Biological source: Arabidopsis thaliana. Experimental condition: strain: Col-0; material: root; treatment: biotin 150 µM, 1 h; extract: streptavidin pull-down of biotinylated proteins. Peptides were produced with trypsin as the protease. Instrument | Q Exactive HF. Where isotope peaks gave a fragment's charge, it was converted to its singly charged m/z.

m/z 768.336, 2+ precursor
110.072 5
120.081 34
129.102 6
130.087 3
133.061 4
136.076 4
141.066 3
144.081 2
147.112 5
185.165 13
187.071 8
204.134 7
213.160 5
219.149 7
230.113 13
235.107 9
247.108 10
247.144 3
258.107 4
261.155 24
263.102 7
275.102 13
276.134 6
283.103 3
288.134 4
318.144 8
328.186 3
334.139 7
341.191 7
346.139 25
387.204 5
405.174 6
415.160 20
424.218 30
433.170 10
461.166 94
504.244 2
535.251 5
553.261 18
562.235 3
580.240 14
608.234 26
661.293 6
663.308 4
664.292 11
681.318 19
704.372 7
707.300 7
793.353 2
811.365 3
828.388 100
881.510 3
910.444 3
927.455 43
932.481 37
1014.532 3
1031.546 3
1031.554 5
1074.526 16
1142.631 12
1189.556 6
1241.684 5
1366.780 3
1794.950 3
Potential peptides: not identified